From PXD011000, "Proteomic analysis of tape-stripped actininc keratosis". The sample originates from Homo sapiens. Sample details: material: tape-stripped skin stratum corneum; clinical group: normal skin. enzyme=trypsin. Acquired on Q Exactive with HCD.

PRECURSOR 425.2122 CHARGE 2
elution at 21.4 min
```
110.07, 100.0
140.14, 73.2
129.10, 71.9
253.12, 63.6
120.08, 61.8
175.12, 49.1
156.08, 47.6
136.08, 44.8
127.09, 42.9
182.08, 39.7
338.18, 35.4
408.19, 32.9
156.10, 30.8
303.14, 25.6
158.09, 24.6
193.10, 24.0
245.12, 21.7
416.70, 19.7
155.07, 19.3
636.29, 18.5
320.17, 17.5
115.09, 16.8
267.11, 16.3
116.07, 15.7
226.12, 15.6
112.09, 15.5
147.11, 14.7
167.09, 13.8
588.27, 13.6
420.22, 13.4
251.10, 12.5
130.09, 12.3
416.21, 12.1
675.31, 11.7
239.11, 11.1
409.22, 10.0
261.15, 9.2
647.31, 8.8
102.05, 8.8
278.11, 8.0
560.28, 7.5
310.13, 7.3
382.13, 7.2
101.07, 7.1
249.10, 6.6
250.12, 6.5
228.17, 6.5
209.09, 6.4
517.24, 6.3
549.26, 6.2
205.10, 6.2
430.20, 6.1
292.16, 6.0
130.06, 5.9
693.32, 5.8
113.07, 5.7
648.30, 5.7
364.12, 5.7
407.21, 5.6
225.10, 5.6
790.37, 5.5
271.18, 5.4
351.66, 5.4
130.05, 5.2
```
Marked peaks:
ion	m/z
y1 +R	175.12
y4 +SAS	420.22
y5 +E	549.26
y6 +S	636.29
b3 +(+57.02)-RSE	430.20
b4 +S	517.24
b5 +A	588.27
b6 +S	675.31
y1-NH3	158.09
y2-NH3	245.12
b4-H2O 2+	250.12
a5	560.28
a6	647.31
precursor-H2O 2+	416.21
precursor-NH3 2+	416.70
immonium E	102.05
immonium R-NH3	112.09
Assignment: (+57.02)-RSESASR (toss-up, 60%)